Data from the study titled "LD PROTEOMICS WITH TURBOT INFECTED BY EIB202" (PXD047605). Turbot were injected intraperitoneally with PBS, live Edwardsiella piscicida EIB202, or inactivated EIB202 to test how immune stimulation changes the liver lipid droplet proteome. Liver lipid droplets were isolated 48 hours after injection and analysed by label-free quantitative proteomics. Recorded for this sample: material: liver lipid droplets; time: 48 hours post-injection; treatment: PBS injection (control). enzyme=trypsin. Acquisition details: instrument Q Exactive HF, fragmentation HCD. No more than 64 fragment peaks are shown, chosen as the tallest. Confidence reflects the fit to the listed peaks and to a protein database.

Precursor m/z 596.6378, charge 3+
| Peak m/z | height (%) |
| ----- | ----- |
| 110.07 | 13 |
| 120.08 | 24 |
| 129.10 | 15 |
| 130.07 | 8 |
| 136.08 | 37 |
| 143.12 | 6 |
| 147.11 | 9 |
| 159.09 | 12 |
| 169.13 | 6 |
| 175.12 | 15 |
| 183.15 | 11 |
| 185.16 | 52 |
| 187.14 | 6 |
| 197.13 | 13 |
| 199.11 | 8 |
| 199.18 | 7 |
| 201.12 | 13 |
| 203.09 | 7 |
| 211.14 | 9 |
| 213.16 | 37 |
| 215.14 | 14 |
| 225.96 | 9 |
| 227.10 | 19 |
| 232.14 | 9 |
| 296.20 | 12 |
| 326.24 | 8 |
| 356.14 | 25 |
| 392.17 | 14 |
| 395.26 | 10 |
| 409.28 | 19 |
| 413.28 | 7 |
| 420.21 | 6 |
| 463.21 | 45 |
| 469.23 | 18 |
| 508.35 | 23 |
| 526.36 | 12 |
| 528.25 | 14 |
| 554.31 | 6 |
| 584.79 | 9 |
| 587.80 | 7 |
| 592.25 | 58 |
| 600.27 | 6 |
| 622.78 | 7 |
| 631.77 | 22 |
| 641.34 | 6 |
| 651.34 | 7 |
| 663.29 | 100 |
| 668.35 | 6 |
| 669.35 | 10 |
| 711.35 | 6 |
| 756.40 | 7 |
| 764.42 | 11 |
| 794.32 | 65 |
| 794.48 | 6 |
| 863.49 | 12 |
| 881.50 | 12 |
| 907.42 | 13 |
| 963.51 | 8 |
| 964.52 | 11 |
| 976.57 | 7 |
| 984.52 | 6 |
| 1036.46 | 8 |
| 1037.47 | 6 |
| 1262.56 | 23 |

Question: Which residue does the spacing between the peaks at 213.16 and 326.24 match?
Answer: The spacing comes out at 113.08. That corresponds to leucine or isoleucine (L/I), residue mass 113.08.

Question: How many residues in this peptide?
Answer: 16 residues.

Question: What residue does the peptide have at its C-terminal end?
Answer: Residue: arginine (R).

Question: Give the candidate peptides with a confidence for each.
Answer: IVLTVPEELMAEAC(+57.02)GR
Probability correct: 0.99
Other contenders: -

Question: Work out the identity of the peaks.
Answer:
169.13 → internal VP-CO
175.12 → y1
185.16 → a2
187.14 → internal LT-CO
197.13 → internal VP
199.11 → internal PE-CO
201.12 → internal TV
203.09 → internal MA
213.16 → b2
215.14 → internal LT
227.10 → internal PE
232.14 → y2
326.24 → b3
356.14 → internal PEE
392.17 → y3
409.28 → b4-H2O
413.28 → internal VLTV
463.21 → y4
469.23 → internal PEEL
508.35 → b5-H2O
526.36 → b5
592.25 → y5
600.27 → internal PEELM
622.78 → y11-H2O(2+)
631.77 → y11(2+)
663.29 → y6
794.32 → y7
863.49 → b8-H2O
881.50 → b8
907.42 → y8
976.57 → b9-H2O
1036.46 → y9
1262.56 → y11

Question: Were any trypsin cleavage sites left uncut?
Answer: The peptide contains none.

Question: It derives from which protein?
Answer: Tyrosine aminotransferase (F2P81_006725, A0A6A4T3U5), residues 728 to 743; number of other genes with the same peptide: 1.